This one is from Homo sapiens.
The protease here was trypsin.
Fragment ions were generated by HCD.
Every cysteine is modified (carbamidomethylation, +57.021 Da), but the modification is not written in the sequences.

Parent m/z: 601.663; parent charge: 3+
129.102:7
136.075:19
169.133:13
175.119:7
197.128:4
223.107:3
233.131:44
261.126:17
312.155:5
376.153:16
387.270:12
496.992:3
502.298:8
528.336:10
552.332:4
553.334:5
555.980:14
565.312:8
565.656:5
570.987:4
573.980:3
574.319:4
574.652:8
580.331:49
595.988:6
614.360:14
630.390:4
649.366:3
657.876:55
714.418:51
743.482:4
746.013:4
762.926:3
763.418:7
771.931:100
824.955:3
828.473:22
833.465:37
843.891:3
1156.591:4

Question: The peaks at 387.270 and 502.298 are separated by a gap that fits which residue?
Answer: Measured gap 115.028 versus residue mass 115.027: a match to aspartate (D).

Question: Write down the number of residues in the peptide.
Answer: Peptide length = 16 residues.

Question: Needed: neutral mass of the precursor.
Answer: Evaluating 3 × (m/z − 1.00728) gives 1801.967 Da.

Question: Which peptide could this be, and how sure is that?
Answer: M(ox)LDISGDRGVLKDVIR
Chance of being right: 99%

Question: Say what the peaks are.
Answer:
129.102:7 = unassigned
136.075:19 = unassigned
169.133:13 = unassigned
175.119:7 = y1
197.128:4 = b2-CH4SO
223.107:3 = unassigned
233.131:44 = a2
261.126:17 = b2
312.155:5 = b3-CH4SO
376.153:16 = b3
387.270:12 = y3
496.992:3 = unassigned
502.298:8 = y4
528.336:10 = y9^2
552.332:4 = unassigned
553.334:5 = unassigned
555.980:14 = unassigned
565.312:8 = unassigned
565.656:5 = unassigned
570.987:4 = unassigned
573.980:3 = unassigned
574.319:4 = unassigned
574.652:8 = unassigned
580.331:49 = p-CH4SO^3
595.988:6 = p-NH3^3
614.360:14 = y11^2
630.390:4 = y5
649.366:3 = y12-NH3^2
657.876:55 = y12^2
714.418:51 = y13^2
743.482:4 = y6
746.013:4 = unassigned
762.926:3 = y14-H2O^2
763.418:7 = y14-NH3^2
771.931:100 = y14^2
824.955:3 = unassigned
828.473:22 = y15^2
833.465:37 = unassigned
843.891:3 = unassigned
1156.591:4 = unassigned

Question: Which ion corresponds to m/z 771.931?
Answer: Ion: y14^2. m/z: 771.931. Corresponds to the last 14 residues (DISGDRGVLKDVIR), charge 2+.

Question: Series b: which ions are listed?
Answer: b2 and b3.